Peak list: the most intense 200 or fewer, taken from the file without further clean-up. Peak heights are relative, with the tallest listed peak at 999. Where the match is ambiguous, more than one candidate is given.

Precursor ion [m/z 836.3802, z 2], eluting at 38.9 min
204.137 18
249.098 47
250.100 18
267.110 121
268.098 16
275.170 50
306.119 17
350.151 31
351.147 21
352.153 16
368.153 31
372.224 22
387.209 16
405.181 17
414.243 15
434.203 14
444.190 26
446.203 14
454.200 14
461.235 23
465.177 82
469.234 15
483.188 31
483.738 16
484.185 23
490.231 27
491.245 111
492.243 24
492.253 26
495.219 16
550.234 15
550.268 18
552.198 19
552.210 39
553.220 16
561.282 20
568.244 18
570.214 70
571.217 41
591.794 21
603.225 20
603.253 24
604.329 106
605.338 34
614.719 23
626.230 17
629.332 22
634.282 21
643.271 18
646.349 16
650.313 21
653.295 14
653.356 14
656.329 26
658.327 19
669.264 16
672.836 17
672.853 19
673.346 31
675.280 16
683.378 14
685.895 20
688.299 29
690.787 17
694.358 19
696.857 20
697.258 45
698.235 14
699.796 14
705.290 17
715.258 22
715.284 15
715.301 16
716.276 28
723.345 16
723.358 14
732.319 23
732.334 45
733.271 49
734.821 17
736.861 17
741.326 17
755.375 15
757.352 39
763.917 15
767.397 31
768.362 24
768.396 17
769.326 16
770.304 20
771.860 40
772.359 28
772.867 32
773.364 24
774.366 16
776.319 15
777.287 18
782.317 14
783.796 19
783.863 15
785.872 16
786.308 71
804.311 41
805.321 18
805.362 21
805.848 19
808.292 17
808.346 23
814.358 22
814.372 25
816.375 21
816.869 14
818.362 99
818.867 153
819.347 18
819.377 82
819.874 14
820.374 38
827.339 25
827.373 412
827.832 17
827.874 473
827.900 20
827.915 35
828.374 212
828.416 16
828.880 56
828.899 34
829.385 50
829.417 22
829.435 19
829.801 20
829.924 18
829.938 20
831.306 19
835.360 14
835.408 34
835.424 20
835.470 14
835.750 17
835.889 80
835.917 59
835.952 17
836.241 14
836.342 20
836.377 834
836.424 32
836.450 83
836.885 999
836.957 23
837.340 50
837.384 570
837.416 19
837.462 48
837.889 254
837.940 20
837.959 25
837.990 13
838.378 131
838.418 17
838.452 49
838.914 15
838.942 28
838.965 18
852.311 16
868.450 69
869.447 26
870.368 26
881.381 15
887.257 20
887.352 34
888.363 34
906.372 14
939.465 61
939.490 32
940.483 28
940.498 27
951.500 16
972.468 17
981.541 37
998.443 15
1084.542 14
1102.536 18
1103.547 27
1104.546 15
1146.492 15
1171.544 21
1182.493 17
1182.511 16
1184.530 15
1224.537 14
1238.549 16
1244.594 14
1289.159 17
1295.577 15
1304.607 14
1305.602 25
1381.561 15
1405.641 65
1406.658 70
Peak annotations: 204.137 -> y2, 275.170 -> y3, 491.245 -> y5, 604.329 -> y6, 767.397 -> y7, 868.450 -> y8, 939.490 -> y9, 1102.536 -> y10, 1304.607 -> y12, 1405.641 -> y13, 771.860 -> y14 2+, 267.110 -> b2, 368.153 -> b3, 483.188 -> b4, 570.214 -> b5, 733.271 -> b6, 804.311 -> b7, 734.821 -> b13 2+, 461.235 -> y9-H2O 2+, 1084.542 -> y10-H2O, 1171.544 -> y11-H2O, 249.098 -> b2-H2O, 350.151 -> b3-H2O, 465.177 -> b4-H2O, 552.210 -> b5-H2O, 715.258 -> b6-H2O, 786.308 -> b7-H2O, 887.352 -> b8-H2O, 776.319 -> a7, 827.373 -> precursor-H2O 2+, 827.874 -> precursor-NH3 2+, 836.377 -> precursor 2+, 250.100 -> b2-H2O 13C, 492.253 -> y5 13C, 571.217 -> b5 13C, 605.338 -> y6 13C, 768.396 -> y7 13C, 772.359 -> y14 2+ 13C, 772.867 -> y14 2+ 13C2, 773.364 -> y14 2+ 13C3, 805.321 -> b7 13C, 828.374 -> precursor-NH3 2+ 13C, 828.880 -> precursor-NH3 2+ 13C2, 829.385 -> precursor-NH3 2+ 13C3, 836.885 -> precursor 2+ 13C, 837.384 -> precursor 2+ 13C2, 837.889 -> precursor 2+ 13C3, 869.447 -> y8 13C, 888.363 -> b8-H2O 13C, 940.498 -> y9 13C
Call: EHTDSYATYLTDAGK
Confidence: 99%
Mods: none
Error: +2.1 ppm
Bond coverage: 12 of 14
Measured neutral mass: 1670.746 Da
Residues the ladder does not order: T11-D12, G14-K15

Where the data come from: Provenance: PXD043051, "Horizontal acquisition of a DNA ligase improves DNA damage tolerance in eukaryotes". Organism of origin: Adineta vaga. Conditions of this sample: material: whole animal soluble protein extract. The digesting enzyme was trypsin. The instrument used was timsTOF Pro.